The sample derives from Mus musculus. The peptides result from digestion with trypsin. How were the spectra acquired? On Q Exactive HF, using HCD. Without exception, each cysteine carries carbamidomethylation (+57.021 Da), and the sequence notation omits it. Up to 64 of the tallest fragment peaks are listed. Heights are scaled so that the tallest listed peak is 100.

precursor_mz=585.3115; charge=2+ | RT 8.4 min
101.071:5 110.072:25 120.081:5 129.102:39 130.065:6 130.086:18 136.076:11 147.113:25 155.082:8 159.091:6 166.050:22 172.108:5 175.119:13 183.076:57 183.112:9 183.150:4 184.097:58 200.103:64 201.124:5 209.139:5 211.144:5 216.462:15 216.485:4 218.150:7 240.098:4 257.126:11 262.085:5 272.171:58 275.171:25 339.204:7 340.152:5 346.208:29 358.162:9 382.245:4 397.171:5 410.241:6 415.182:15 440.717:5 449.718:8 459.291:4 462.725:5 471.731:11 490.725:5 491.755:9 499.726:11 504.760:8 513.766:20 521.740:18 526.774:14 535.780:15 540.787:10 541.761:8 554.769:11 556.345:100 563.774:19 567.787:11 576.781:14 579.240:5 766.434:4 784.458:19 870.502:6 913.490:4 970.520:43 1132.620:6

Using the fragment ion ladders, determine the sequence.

Precursor record: m/z 585.3115 | charge 2+ | neutral mass 1168.608 Da.

Here is the y series, read from the C-terminus and starting from water plus a proton (19.018):
y1 147.113: +128.095 = K
y2 218.150: +71.037 = A
y3 275.171: +57.021 = G
y4 346.208: +71.037 = A
y5 459.291: +113.083 = L/I
y6 556.345: +97.054 = P
y 784.458: +228.113 = a gap (could be D + L/I, or E + V, or M + P, in either order)
y 913.490: +129.032 = E
y 970.520: +57.030 = G
Taking the last y ion from MH+ leaves 199.10 = a gap (could be A + Q, in either order)

b series from the N-terminal end, starting value H+ (1.007):
b2 200.103: +199.096 = a gap (could be A + Q, in either order)
b3 257.126: +57.023 = G

Partial sequence: <199.096>GE<228.113>PLAGAK. Leu and Ile weigh the same, so both are written L.

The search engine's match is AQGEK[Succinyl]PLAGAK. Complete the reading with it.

199.096 Da is AQ, whose residues add up to 199.096.
228.113 Da is K[Succinyl], whose residues add up to 228.111.
Whole peptide: calculated 1168.609 Da, measured 1168.608.

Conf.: 99%
Fragment assignments: y1 at 147.113 | y2 at 218.150 | y3 at 275.171 | y4 at 346.208 | y5 at 459.291 | y6 at 556.345 | y7 at 784.458 | y8 at 913.490 | y9 at 970.520 | b2 at 200.103 | b3 at 257.126 | y1-H2O at 129.102 | y1-NH3 at 130.086 | y2-NH3 at 201.124 | y10-H2O²⁺ at 540.787 | b2-NH3 at 183.076 | b3-NH3 at 240.098 | a2 at 172.108 | internal PL-CO at 183.150 | internal PL at 211.144 | internal PLAG at 339.204 | internal EK[Succinyl]-H2O at 340.152 | internal EK[Succinyl] at 358.162 | internal GEK[Succinyl]-H2O at 397.171 | internal PLAGA at 410.241 | internal GEK[Succinyl] at 415.182 | Q immonium at 101.071